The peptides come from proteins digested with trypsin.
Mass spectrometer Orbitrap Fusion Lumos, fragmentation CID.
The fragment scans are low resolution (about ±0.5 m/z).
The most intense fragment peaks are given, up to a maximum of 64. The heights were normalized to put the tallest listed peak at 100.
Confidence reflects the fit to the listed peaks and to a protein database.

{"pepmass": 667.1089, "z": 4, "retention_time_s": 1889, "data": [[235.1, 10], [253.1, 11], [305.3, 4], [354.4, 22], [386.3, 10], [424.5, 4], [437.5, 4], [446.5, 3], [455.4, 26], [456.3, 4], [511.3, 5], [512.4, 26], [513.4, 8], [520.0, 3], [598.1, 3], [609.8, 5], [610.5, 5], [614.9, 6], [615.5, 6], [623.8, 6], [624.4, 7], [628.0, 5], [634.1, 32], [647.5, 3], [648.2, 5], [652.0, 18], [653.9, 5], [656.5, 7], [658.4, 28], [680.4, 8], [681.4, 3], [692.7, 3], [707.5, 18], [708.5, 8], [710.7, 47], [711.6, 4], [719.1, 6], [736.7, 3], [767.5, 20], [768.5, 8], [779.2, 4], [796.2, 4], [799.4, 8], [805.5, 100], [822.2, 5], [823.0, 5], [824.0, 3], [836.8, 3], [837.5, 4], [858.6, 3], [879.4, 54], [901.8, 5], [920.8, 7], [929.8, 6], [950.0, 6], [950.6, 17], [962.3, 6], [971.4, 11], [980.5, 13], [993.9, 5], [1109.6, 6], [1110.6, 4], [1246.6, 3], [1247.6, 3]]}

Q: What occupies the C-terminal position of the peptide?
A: H, that is, histidine.

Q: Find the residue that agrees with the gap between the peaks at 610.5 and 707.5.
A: That is a gap of 97.0, so it matches proline (P) (residue mass 97.1).

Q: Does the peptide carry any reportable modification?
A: Yes, the peptide bears a TMT 6/10/11-plex tag on the N-terminus and a TMT 6/10/11-plex tag on K21.

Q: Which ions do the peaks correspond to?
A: 235.1 y2-H2O; 253.1 y2; 354.4 y4++; 455.4 y6++; 512.4 b4; 513.4 b4 iso1; 610.5 y3; 623.8 b12++; 634.1 y16+++; 680.4 b6; 681.4 b6 iso1; 707.5 y4; 708.5 y4 iso1; 710.7 y11++; 767.5 b7; 768.5 b7 iso1; 805.5 b21+++; 879.4 b17++; 950.0 y16++; 971.4 b19-H2O++ or b19-NH3++; 980.5 b19++; 1109.6 b11; 1110.6 b11 iso1

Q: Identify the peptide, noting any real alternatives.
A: (tmt)-GPGAPASPSASHPQGLDTTPK(tmt)PH (prob. 99%)